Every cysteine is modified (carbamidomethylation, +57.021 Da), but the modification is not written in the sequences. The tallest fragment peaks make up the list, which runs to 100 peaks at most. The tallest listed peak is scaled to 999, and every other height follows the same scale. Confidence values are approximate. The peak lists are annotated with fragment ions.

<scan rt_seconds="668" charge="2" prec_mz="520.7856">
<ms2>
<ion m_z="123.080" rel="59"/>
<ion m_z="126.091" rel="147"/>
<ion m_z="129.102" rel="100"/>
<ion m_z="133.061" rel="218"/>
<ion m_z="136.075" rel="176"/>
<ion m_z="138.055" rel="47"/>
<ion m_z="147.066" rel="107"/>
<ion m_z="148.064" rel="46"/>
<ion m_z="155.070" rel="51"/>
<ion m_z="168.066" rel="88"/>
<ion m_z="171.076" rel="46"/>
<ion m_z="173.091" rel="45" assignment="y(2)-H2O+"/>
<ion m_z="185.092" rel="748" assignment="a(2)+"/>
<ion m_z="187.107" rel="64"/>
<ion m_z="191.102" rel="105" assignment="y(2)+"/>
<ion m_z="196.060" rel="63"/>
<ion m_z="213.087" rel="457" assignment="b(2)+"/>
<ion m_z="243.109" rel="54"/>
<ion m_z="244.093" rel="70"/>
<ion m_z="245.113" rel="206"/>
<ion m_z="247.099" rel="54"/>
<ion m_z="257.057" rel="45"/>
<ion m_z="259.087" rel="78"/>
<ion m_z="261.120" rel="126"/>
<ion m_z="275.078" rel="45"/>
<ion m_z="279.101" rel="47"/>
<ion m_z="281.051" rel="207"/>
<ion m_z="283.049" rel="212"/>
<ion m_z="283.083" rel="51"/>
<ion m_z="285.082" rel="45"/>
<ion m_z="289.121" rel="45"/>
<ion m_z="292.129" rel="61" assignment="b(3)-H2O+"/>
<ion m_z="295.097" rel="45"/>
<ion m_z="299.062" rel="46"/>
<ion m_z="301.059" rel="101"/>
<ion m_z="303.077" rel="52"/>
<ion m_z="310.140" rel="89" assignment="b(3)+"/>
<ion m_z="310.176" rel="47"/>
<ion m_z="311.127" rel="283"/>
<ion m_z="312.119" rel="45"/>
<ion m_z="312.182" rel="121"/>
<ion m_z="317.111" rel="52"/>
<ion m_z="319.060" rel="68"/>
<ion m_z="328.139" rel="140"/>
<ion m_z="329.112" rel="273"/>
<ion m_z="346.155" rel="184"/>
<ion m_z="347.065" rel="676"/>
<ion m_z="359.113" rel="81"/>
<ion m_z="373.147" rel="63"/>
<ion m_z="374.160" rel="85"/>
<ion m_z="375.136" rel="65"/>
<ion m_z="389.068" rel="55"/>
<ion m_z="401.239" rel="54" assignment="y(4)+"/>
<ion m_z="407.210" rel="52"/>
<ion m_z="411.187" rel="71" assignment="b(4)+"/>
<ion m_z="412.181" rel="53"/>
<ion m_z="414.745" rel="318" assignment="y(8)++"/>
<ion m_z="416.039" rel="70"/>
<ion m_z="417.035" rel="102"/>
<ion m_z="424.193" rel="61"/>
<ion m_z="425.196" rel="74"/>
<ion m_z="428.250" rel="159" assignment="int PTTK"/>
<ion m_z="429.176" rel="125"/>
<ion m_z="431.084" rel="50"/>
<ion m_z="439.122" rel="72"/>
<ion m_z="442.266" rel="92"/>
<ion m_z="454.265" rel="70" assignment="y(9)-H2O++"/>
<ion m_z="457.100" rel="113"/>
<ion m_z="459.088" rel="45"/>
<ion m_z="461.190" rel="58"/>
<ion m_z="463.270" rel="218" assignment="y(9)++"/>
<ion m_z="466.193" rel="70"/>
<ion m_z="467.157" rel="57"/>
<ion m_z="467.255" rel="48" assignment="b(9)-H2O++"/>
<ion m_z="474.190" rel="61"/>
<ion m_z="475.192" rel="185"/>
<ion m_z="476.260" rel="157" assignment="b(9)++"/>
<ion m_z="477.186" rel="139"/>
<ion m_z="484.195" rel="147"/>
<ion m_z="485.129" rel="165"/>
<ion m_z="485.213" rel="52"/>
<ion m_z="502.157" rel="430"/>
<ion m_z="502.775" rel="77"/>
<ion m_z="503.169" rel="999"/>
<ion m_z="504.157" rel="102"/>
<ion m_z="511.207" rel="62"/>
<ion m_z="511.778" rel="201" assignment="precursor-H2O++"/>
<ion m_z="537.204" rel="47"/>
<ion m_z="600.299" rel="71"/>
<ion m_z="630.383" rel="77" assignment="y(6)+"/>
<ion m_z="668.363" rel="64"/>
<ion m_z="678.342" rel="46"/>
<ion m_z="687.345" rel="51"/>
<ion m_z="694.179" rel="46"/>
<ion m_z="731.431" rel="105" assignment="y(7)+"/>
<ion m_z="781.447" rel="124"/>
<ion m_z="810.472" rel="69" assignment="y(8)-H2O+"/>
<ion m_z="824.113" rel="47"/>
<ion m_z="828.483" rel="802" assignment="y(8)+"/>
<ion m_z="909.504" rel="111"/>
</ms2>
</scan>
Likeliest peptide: DPPTTKPLTA - 0.99
Modified residues: none
Share of listed intensity explained: 30%
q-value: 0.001
Measured neutral mass: 1039.557 Da

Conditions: This sample is of Homo sapiens origin. Experimental condition: strain: A375; material: melanoma cells; genotype: wild type; extract: MHC class I immunopeptides (mild acid elution); method: Orbitrap Astral, data dependent acquisition. The experiment did not involve protease digestion of the sample. The fragments were produced by HCD.